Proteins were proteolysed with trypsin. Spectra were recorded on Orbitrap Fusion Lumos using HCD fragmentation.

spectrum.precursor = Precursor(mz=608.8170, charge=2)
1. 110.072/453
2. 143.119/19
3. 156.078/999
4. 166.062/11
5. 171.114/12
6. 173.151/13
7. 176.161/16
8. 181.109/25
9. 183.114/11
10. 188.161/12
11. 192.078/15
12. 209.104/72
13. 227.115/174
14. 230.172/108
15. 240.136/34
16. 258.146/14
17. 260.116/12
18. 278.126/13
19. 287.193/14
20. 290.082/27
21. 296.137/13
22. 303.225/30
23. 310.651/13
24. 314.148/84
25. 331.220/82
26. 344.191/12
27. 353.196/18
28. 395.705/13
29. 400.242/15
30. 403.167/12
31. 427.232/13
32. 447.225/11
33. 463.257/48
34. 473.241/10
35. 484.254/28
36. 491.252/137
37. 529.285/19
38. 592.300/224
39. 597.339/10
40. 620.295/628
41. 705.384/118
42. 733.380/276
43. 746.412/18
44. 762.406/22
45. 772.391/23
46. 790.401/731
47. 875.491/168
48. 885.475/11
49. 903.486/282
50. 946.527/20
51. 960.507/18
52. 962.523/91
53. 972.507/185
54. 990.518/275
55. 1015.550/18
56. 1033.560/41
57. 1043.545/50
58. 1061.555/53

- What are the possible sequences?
  [TMT6plex]-TC[Carbamidomethyl]EIGLSAH (confident, 99%)

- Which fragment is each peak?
  156.078 is y1, 790.401 is b5, 620.295 is b3, 110.072 is imm. H, 903.486 is b6, 733.380 is b4, 990.518 is b7, 592.300 is a3, 972.507 is b7-H2O, 227.115 is y2, 875.491 is a6, 491.252 is b2, 705.384 is a4, 230.172 is tag ion, 962.523 is a7, 314.148 is y3, 331.220 is b1, 209.104 is y2-H2O, 1061.555 is b8, 1043.545 is b8-H2O, 463.257 is a2, 1033.560 is a8, 240.136 is GLS-H2O internal, 303.225 is a1, 484.254 is y5, 290.082 is C[Carbamidomethyl]E internal, 772.391 is b5-H2O, 762.406 is a5, 143.119 is IG-CO internal, 258.146 is GLS internal, 427.232 is y4, 296.137 is y3-H2O, 171.114 is IG internal, 403.167 is C[Carbamidomethyl]EI internal, 885.475 is b6-H2O, 473.241 is b2-H2O, 597.339 is y6

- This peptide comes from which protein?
  D-lactate dehydrogenase (cytochrome) (Dhaf_3228, B8G1J4), residues 950 to 958.

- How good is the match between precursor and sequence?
  The expected m/z is 608.8133, making the error +6.1 ppm.

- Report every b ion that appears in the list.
  b1, b2, b3, b4, b5, b6, b7 and b8.

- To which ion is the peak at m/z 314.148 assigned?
  Ion y3 is the peak at m/z 314.148: the last 3 residues (SAH), charge 1+.